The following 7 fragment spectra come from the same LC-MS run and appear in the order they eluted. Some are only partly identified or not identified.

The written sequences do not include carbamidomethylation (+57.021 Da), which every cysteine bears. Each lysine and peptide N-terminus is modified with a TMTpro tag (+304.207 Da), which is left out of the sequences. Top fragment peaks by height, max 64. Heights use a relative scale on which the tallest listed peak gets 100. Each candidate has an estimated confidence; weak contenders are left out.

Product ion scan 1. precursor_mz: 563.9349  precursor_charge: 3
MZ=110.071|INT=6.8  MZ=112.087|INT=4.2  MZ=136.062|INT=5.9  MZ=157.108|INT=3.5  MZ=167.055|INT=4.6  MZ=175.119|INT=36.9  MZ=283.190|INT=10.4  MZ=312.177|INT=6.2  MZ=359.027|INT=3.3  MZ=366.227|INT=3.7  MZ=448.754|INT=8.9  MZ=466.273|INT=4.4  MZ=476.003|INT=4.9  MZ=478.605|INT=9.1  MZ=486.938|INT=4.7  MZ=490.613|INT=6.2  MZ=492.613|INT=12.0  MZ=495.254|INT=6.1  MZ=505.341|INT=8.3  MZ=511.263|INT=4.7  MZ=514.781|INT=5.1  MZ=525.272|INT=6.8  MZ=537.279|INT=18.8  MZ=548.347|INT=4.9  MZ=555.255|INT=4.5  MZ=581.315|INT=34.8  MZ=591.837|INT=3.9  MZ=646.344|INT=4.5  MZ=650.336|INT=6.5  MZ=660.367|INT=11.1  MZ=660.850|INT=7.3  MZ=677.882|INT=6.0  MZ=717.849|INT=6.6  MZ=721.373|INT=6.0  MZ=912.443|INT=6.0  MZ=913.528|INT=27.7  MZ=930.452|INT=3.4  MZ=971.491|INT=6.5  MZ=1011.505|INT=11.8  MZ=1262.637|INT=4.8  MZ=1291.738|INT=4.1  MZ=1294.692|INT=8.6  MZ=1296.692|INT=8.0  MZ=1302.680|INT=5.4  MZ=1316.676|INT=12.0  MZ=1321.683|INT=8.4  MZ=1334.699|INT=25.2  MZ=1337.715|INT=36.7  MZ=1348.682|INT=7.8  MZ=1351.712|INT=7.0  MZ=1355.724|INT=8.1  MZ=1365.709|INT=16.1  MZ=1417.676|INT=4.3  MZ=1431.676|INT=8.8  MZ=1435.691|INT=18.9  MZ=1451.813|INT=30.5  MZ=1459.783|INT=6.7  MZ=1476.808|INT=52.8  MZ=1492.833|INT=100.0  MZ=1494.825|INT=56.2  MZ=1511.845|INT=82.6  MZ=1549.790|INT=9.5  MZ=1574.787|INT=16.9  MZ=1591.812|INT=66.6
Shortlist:
  SRS(ph)RAS(ph)PATHR [likely]
  S(ph)RSRAS(ph)PATHR [unlikely]
Positional isomers that this scan does not fully resolve.
Explained peaks (best match):
* 175.12 = y1
* 312.18 = y2
* 581.32 = y5
* 548.35 = b2
* 157.11 = y1-H2O
* 650.34 = y6-H3PO4
* 721.37 = y7-H3PO4
* 1011.51 = b6-H3PO4
* 110.07 = H immonium
* 112.09 = R-NH3 immonium

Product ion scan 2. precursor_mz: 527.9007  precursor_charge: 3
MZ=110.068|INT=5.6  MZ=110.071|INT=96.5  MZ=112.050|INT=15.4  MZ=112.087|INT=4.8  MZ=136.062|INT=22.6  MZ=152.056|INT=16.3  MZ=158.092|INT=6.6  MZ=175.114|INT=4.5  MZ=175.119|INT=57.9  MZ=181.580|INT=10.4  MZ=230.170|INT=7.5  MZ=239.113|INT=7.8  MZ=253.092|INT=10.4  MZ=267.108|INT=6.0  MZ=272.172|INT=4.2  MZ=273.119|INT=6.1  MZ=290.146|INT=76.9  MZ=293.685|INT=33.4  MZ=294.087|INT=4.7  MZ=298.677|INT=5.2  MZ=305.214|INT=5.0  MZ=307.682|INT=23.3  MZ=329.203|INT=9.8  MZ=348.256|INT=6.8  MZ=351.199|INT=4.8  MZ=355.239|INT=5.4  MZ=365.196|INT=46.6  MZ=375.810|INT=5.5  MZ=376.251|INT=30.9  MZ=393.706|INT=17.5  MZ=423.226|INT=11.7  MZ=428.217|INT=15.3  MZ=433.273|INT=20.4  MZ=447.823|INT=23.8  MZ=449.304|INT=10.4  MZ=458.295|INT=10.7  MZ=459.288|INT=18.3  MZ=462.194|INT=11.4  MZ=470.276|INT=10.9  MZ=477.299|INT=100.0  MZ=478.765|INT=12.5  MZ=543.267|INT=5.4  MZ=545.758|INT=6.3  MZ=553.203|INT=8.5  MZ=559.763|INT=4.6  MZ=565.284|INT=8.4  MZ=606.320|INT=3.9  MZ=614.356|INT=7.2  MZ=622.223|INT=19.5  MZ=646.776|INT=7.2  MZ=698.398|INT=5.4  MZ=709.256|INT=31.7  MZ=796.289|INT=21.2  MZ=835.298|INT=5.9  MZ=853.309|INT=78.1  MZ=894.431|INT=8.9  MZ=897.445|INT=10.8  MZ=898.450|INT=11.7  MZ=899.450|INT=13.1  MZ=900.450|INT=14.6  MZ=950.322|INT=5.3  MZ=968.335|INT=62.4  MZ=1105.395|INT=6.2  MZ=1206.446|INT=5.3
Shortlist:
  ATHDGSSCGDDR [confident]
Error: -0.5 ppm | Share of listed intensity explained: 71% | Backbone bonds with an ion: 10 of 11
Explained peaks:
* 175.12 = y1
* 290.15 = y2
* 462.19 = y4
* 622.22 = y5
* 709.26 = y6
* 796.29 = y7
* 853.31 = y8
* 968.34 = y9
* 1105.40 = y10
* 553.20 = y10 2+
* 1206.45 = y11
* 376.25 = b1
* 477.30 = b2
* 614.36 = b3
* 307.68 = b3 2+
* 365.20 = b4 2+
* 393.71 = b5 2+
* 646.78 = b10 2+
* 158.09 = y1-NH3
* 273.12 = y2-NH3
* 835.30 = y8-H2O
* 950.32 = y9-H2O
* 459.29 = b2-H2O
* 298.68 = b3-H2O 2+
* 428.22 = b6-H2O 2+
* 348.26 = a1
* 449.30 = a2
* 239.11 = internal TH
* 253.09 = internal HD
* 110.07 = H immonium
* 112.09 = R-NH3 immonium
* 305.21 = tag ion

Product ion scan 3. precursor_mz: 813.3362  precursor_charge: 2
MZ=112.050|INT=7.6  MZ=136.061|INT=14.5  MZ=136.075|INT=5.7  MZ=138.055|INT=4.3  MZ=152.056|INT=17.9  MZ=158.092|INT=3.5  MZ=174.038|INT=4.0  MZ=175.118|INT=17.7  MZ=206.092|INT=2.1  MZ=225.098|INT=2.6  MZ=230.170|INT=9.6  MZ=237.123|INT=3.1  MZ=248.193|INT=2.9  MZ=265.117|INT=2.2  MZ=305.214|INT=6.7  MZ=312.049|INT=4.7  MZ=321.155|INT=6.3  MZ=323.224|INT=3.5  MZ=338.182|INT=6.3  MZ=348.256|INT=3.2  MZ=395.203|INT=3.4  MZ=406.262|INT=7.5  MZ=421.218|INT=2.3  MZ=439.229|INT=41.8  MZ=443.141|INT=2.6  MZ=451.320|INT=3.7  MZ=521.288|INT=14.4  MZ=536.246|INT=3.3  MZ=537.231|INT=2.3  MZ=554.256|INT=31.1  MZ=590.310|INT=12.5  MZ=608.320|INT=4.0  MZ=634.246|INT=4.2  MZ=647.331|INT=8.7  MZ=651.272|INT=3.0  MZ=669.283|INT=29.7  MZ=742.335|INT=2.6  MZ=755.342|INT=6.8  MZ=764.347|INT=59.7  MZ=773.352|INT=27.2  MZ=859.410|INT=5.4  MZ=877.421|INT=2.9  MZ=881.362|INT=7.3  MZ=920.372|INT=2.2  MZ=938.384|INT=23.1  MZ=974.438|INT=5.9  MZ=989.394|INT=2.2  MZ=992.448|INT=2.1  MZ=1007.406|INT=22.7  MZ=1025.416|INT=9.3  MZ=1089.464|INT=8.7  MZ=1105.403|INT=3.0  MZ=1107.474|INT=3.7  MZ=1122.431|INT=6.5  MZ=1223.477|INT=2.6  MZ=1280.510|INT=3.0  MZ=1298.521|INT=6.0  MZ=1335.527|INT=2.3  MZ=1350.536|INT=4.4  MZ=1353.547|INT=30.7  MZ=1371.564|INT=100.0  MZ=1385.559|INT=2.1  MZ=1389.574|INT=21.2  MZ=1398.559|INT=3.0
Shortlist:
  TDS(ph)GPDDDTYR [confident]
Error: -0.0 ppm | Share of listed intensity explained: 52% | Backbone bonds with an ion: 9 of 10
Explained peaks:
* 175.12 = y1
* 338.18 = y2
* 439.23 = y3
* 554.26 = y4
* 669.28 = y5
* 881.36 = y7
* 938.38 = y8
* 406.26 = b1
* 521.29 = b2
* 158.09 = y1-NH3
* 321.16 = y2-NH3
* 421.22 = y3-H2O
* 536.25 = y4-H2O
* 537.23 = y4-NH3
* 651.27 = y5-H2O
* 920.37 = y8-H2O
* 1007.41 = y9-H3PO4
* 1122.43 = y10-H3PO4
* 590.31 = b3-H3PO4
* 647.33 = b4-H3PO4
* 859.41 = b6-H3PO4
* 974.44 = b7-H3PO4
* 1089.46 = b8-H3PO4
* 764.35 = precursor-H3PO4 2+
* 237.12 = internal TY-CO
* 265.12 = internal TY
* 443.14 = internal PDDD
* 136.08 = Y immonium
* 305.21 = tag ion

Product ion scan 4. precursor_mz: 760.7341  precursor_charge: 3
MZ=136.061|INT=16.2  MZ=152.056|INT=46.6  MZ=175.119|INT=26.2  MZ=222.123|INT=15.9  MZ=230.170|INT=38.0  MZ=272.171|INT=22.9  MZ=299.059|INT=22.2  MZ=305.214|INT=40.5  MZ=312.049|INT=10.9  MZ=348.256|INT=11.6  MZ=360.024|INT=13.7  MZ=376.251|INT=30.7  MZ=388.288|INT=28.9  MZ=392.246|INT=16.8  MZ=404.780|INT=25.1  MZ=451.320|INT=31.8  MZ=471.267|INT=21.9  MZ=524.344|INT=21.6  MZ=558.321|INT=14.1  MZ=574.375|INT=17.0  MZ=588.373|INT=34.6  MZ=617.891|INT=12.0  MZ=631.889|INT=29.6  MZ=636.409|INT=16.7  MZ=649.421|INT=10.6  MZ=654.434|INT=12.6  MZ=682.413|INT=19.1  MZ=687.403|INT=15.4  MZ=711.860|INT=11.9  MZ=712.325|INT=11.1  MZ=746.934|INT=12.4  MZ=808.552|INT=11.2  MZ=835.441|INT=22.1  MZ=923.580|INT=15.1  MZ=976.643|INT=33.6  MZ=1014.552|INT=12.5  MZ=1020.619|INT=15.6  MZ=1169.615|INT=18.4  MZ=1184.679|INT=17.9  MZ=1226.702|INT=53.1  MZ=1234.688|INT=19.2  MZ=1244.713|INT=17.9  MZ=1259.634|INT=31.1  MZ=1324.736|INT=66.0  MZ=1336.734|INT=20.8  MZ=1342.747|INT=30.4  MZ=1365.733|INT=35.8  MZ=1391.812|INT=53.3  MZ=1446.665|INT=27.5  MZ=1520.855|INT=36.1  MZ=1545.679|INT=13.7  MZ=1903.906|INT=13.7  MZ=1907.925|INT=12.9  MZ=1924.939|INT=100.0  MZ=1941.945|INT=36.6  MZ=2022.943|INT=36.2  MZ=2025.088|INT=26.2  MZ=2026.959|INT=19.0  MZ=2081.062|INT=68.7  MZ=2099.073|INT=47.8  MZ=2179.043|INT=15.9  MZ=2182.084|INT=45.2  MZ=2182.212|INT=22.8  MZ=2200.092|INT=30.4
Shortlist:
  DAKPPTEPTPS(ph)PQAR [possible]
  DAKPPTEPT(ph)PSPQAR [unlikely]
Positional isomers that this scan does not fully resolve.
Explained peaks (best match):
* 175.12 = y1
* 471.27 = y4
* 923.58 = b3
* 1020.62 = b4
* 835.44 = y8-H3PO4
* 1259.63 = y12-H3PO4
* 392.25 = a1
* 305.21 = tag ion

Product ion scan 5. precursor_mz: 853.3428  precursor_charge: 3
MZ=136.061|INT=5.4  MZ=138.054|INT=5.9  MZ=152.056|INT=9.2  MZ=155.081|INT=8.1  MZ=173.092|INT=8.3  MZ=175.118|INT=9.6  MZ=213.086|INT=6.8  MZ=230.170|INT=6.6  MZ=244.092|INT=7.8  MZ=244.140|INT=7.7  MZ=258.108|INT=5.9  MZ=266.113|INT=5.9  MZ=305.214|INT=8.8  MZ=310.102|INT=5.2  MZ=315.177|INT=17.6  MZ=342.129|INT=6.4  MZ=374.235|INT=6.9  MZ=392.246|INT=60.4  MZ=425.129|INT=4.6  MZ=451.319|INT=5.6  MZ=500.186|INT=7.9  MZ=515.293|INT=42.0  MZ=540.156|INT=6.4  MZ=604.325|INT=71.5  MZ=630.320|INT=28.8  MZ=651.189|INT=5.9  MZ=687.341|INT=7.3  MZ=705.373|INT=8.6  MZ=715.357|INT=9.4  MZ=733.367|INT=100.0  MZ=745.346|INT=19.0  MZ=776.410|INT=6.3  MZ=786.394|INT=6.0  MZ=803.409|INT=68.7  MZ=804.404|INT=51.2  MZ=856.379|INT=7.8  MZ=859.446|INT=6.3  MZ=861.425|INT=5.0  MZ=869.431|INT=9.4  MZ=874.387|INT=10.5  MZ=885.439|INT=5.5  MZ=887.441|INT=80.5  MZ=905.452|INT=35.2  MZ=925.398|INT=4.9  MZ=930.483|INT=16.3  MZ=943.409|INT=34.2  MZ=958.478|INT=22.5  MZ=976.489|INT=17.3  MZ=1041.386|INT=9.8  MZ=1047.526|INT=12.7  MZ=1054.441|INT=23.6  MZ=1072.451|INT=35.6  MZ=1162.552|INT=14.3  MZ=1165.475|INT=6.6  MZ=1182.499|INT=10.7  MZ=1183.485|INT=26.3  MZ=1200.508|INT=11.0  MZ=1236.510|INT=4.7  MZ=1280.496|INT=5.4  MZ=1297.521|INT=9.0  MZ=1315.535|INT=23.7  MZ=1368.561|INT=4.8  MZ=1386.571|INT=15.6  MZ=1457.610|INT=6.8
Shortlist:
  SPDEATAADQES(ph)EDDLSAS(ph)R [probable]
Error: -0.0 ppm | Share of listed intensity explained: 63% | Backbone bonds with an ion: 10 of 19
Explained peaks:
* 175.12 = y1
* 500.19 = y4
* 392.25 = b1
* 604.33 = b3
* 733.37 = b4
* 804.40 = b5
* 905.45 = b6
* 976.49 = b7
* 1047.53 = b8
* 1162.55 = b9
* 244.14 = y2-H3PO4
* 315.18 = y3-H3PO4
* 515.29 = y5-H3PO4
* 630.32 = y6-H3PO4
* 745.35 = y7-H3PO4
* 874.39 = y8-H3PO4
* 1041.39 = y9-H3PO4
* 715.36 = b4-H2O
* 786.39 = b5-H2O
* 887.44 = b6-H2O
* 958.48 = b7-H2O
* 705.37 = a4
* 776.41 = a5
* 155.08 = internal AT-H2O
* 173.09 = internal AT
* 213.09 = internal PD
* 244.09 = internal DQ
* 258.11 = internal QE
* 342.13 = internal PDE
* 305.21 = tag ion

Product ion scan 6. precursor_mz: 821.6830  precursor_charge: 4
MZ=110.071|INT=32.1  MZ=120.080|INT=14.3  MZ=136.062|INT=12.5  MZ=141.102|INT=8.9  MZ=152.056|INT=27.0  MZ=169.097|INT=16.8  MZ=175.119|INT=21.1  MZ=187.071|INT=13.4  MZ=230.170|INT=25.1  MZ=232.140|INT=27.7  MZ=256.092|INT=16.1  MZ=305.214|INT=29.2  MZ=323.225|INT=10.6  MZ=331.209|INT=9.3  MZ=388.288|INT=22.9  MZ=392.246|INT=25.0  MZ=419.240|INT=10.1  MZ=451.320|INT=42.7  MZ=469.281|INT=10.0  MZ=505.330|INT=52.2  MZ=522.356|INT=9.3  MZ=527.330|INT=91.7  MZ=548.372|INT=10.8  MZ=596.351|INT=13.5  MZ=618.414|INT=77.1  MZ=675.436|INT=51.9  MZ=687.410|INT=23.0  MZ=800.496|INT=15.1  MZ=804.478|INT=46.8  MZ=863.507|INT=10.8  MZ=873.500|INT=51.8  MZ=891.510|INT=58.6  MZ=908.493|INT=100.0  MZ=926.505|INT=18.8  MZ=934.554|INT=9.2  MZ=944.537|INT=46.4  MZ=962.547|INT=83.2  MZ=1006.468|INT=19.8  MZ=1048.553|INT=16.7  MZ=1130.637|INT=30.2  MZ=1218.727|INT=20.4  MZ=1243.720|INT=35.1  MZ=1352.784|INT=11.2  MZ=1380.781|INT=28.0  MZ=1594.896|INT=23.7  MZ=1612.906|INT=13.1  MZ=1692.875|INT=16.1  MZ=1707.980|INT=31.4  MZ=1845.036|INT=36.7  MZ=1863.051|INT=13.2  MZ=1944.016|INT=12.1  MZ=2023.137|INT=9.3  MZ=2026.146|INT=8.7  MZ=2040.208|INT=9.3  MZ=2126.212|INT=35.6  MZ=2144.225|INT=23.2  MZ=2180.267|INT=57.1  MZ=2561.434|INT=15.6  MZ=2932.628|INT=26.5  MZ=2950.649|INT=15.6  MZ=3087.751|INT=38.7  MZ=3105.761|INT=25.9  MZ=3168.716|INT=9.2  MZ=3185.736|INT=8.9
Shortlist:
  SLLGESAPALHLNKGT(ph)PSQS(ph)PVVGR [confident]
Error: +0.2 ppm | Share of listed intensity explained: 62% | Backbone bonds with an ion: 16 of 24
Explained peaks:
* 175.12 = y1
* 232.14 = y2
* 331.21 = y3
* 527.33 = y5
* 1006.47 = y9
* 392.25 = b1
* 505.33 = b2
* 618.41 = b3
* 675.44 = b4
* 804.48 = b5
* 891.51 = b6
* 962.55 = b7
* 1130.64 = b9
* 1243.72 = b10
* 1380.78 = b11
* 2040.21 = b14
* 596.35 = y6-H3PO4
* 908.49 = y9-H3PO4
* 1692.88 = y13-H3PO4
* 873.50 = b6-H2O
* 944.54 = b7-H2O
* 2180.27 = b16-H3PO4
* 934.55 = a7
* 1352.78 = a11
* 141.10 = internal AP-CO
* 169.10 = internal AP
* 187.07 = internal GE
* 419.24 = internal PALH
* 110.07 = H immonium
* 305.21 = tag ion

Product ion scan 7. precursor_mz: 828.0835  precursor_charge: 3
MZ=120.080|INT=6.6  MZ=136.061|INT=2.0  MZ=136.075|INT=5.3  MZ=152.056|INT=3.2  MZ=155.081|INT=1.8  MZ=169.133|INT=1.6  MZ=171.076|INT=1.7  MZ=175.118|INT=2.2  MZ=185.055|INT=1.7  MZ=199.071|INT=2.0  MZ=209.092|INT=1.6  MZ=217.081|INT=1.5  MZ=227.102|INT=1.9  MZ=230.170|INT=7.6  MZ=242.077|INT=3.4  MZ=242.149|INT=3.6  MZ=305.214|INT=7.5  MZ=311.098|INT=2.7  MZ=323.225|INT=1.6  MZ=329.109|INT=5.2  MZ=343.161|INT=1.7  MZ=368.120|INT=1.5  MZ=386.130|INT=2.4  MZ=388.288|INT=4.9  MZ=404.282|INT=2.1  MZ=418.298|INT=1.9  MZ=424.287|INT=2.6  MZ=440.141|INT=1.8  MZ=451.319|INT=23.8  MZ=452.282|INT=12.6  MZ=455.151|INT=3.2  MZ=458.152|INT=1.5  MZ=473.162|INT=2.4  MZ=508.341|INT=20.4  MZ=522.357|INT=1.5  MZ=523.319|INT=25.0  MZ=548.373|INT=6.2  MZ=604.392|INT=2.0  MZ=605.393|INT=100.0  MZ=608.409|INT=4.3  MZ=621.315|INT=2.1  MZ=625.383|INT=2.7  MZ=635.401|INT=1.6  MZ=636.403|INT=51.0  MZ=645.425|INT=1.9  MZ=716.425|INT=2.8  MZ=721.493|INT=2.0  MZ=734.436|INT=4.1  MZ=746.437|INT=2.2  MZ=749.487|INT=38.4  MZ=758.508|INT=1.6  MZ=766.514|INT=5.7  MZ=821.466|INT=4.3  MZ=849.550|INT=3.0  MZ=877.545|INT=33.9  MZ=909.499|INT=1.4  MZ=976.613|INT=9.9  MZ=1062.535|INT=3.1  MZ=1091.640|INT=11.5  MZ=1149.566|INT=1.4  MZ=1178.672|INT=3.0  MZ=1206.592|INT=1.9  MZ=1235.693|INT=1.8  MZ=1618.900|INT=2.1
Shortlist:
  FALLQVDSGSGS(ph)DSEPGK [likely]
  FALLQVDSGS(ph)GSDSEPGK [unlikely]
Positional isomers that this scan does not fully resolve.
Explained peaks (best match):
* 451.32 = y1
* 508.34 = y2
* 605.39 = y3
* 734.44 = y4
* 821.47 = y5
* 452.28 = b1
* 523.32 = b2
* 636.40 = b3
* 749.49 = b4
* 877.55 = b5
* 976.61 = b6
* 1091.64 = b7
* 1178.67 = b8
* 1235.69 = b9
* 716.43 = y4-H2O
* 1062.54 = y8-H3PO4
* 1149.57 = y9-H3PO4
* 1206.59 = y10-H3PO4
* 424.29 = a1
* 608.41 = a3
* 721.49 = a4
* 849.55 = a5
* 155.08 = internal PG
* 199.07 = internal SE-H2O
* 209.09 = internal EP-H2O
* 217.08 = internal SE
* 227.10 = internal EP
* 242.15 = internal LQ
* 343.16 = internal QVD
* 120.08 = F immonium
* 305.21 = tag ion

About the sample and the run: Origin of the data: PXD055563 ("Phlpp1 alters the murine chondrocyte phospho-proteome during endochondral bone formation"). Source species: Mus musculus. Conditions of this sample: material: chondrocytes; extract: phosphopeptide enriched (Fe-NTA); fraction: 07. The peptides come from proteins digested with trypsin. Data were collected on Orbitrap Fusion Lumos.